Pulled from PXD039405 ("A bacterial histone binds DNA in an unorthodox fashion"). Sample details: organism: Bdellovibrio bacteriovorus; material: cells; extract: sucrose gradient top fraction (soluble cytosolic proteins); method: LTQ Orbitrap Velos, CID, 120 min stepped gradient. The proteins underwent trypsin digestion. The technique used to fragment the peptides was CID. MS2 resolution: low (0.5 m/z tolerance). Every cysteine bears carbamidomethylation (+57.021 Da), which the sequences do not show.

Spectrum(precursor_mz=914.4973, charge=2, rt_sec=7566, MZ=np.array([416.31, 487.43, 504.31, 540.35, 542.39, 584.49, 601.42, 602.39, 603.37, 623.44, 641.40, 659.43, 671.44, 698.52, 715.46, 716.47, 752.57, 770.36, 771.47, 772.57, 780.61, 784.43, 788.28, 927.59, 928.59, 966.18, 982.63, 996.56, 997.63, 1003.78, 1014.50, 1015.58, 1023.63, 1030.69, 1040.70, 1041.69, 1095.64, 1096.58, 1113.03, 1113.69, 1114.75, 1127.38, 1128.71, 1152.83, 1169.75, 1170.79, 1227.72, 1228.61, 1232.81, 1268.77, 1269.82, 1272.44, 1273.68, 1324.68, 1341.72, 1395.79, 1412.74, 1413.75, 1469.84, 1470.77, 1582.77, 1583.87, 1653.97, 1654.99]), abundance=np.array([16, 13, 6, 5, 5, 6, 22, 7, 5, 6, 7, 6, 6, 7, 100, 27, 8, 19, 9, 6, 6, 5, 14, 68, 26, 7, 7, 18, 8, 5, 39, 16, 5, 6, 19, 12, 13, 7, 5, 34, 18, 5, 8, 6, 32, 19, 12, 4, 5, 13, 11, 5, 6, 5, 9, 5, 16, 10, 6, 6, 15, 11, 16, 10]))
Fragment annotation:
* 416.31 = y4
* 487.43 = y5
* 601.42 = y6
* 715.46 = y7
* 927.59 = y9
* 1040.70 = y10
* 1169.75 = y11
* 1268.77 = y12
* 659.43 = b6
* 1014.50 = b9
* 1113.69 = b10
* 1227.72 = b11
* 1341.72 = b12
* 1412.74 = b13
* 1469.84 = b14
* 1582.77 = b15
* 1653.97 = b16
* 584.49 = y6-NH3
* 698.52 = y7-NH3
* 1023.63 = y10-NH3
* 1152.83 = y11-NH3
* 542.39 = b5-H2O
* 641.40 = b6-H2O
* 770.36 = b7-H2O
* 996.56 = b9-H2O
* 1095.64 = b10-H2O
* 1324.68 = b12-NH3
* 1395.79 = b13-NH3
* 602.39 = y6 M+1
* 716.47 = y7 M+1
* 771.47 = b7-H2O M+1
* 928.59 = y9 M+1
* 997.63 = b9-H2O M+1
* 1015.58 = b9 M+1
* 1041.69 = y10 M+1
* 1096.58 = b10-H2O M+1
* 1114.75 = b10 M+1
* 1170.79 = y11 M+1
* 1228.61 = b11 M+1
* 1269.82 = y12 M+1
* 1413.75 = b13 M+1
* 1470.77 = b14 M+1
* 1583.87 = b15 M+1
* 1654.99 = b16 M+1
Candidates, best first:
  TEISEVEILVNNAGLAR [firm, 99%]
PTMs: none
Chemical formula: C78H134N22O28
Theoretical neutral mass: 1826.9738 Da
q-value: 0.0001
Source protein: Oxidoreductase (Bd1317, Q6MNE1)
Residues whose order the peaks leave open: T1-E5